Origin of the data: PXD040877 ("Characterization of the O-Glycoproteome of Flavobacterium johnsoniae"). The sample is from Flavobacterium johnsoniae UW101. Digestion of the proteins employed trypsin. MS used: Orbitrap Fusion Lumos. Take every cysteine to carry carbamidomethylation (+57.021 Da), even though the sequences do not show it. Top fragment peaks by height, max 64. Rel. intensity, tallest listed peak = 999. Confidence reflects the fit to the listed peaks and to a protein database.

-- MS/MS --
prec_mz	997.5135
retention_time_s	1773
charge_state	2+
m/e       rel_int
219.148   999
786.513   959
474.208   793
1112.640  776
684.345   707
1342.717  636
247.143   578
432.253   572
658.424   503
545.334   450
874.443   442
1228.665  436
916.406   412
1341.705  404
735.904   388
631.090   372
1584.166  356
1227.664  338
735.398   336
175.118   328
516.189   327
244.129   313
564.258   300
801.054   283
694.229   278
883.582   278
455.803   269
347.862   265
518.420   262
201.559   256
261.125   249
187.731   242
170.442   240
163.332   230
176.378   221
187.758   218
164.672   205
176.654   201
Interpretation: VFYDKNDNPDKLIGTVR [high]
Modified residues: none; Chemical formula: C89H140N24O28; Calculated monoisotopic mass: 1993.0269 Da; Backbone bonds with an ion: 10 of 16; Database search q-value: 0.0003; Protein: histidine kinase (Fjoh_4842, A5FAC0); Stretches of unproven order: V1-F2, Y3-D4, N8-D10, G14-V16
Assigned peaks: y1 = 175.118, a2 = 219.148, int DK = 244.129, b2 = 247.143, y4 = 432.253, y5 = 545.334, y6 = 658.424, y13(2+) = 735.398, y13(2+)+i = 735.904, y7 = 786.513, y15(2+) = 874.443, y10 = 1112.640, y11 = 1227.664, y11+i = 1228.665, y12 = 1341.705, y12+i = 1342.717